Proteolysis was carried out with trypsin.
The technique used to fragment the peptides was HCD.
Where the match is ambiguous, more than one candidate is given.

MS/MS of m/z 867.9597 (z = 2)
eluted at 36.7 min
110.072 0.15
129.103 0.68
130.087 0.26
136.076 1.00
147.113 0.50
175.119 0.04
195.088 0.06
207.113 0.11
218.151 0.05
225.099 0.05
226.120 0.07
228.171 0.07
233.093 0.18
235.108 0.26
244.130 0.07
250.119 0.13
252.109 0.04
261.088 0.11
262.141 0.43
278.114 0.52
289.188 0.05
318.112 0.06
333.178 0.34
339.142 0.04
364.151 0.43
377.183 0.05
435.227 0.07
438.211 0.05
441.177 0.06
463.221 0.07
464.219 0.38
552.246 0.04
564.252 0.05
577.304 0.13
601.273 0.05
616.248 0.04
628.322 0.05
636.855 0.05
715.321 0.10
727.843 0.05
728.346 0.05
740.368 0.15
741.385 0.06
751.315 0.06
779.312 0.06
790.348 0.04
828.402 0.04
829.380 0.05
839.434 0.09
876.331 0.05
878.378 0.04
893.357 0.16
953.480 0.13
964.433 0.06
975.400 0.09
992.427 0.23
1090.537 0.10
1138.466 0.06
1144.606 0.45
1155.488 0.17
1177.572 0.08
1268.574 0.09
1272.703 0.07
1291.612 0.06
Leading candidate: YAEVKPALTNMVEAAK (highly likely, 90%)
Mods: none | Formula: C77H127N19O24S | Precursor error: +1.5 ppm | Matched intensity: 43% | Cleavages seen: 7 of 15 | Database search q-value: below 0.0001 | Precursor neutral mass: 1733.905 Da | Residues whose order the peaks leave open: Y1-A2, P6-E13
Annotation:
110.072 0.15 ?
129.103 0.68 y1-H2O
130.087 0.26 y1-NH3
136.076 1.00 immonium Y
147.113 0.50 y1
175.119 0.04 ?
195.088 0.06 ?
207.113 0.11 a2
218.151 0.05 y2
225.099 0.05 ?
226.120 0.07 ?
228.171 0.07 ?
233.093 0.18 ?
235.108 0.26 b2
244.130 0.07 ?
250.119 0.13 ?
252.109 0.04 ?
261.088 0.11 ?
262.141 0.43 ?
278.114 0.52 ?
289.188 0.05 y3
318.112 0.06 ?
333.178 0.34 ?
339.142 0.04 ?
364.151 0.43 b3
377.183 0.05 ?
435.227 0.07 a4
438.211 0.05 ?
441.177 0.06 ?
463.221 0.07 b4
464.219 0.38 ?
552.246 0.04 ?
564.252 0.05 ?
577.304 0.13 ?
601.273 0.05 ?
616.248 0.04 ?
628.322 0.05 ?
636.855 0.05 y12++
715.321 0.10 ?
727.843 0.05 ?
728.346 0.05 ?
740.368 0.15 ?
741.385 0.06 ?
751.315 0.06 ?
779.312 0.06 ?
790.348 0.04 ?
828.402 0.04 ?
829.380 0.05 ?
839.434 0.09 ?
876.331 0.05 ?
878.378 0.04 ?
893.357 0.16 ?
953.480 0.13 ?
964.433 0.06 ?
975.400 0.09 ?
992.427 0.23 ?
1090.537 0.10 ?
1138.466 0.06 ?
1144.606 0.45 y11
1155.488 0.17 ?
1177.572 0.08 ?
1268.574 0.09 ?
1272.703 0.07 y12
1291.612 0.06 ?